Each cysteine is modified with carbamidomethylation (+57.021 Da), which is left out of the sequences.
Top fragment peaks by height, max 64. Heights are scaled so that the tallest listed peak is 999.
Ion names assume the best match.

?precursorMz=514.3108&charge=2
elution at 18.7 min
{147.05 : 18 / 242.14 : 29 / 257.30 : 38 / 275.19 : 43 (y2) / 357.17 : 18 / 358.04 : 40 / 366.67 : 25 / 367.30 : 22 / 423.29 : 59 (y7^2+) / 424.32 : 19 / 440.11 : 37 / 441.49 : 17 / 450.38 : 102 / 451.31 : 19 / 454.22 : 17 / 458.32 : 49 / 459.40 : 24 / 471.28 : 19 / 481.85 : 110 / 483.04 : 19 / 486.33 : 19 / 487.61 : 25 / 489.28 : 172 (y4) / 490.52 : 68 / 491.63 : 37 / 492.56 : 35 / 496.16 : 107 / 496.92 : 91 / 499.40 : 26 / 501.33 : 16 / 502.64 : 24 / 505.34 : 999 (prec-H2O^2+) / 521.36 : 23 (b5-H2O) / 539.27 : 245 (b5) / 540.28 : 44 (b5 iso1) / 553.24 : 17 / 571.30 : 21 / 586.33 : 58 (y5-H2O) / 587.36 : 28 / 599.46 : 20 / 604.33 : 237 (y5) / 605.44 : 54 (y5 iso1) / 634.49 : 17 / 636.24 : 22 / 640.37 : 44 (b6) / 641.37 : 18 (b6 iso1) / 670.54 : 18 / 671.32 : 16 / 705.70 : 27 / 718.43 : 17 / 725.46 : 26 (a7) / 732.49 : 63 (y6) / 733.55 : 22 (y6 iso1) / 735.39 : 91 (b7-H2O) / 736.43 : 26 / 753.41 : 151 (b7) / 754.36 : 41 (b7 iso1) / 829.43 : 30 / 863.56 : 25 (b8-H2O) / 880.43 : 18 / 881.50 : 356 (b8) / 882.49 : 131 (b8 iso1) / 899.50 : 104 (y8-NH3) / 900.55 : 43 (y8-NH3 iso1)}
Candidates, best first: {"[-17.0265]-QAIKDTIKK": "99%"}
PTMs: cyclisation to pyroglutamate on the N-terminus
Mass error: -0.3 ppm
Protein match: Cell division protein FtsA (ftsA, P63764)
Location: 54-62

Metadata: Sample origin: Staphylococcus aureus subsp. aureus str. Newman. Experimental condition: strain: Newman; material: cells; medium: chemically defined medium without methionine; treatment: methionine addition after methionine deprivation; dose: 10 mM methionine; time: 240 min after methionine addition; method: Orbitrap Elite, label-free. Cleaved with trypsin. Fragmentation technique: CID. Fragment m/z values are accurate only to about 0.5.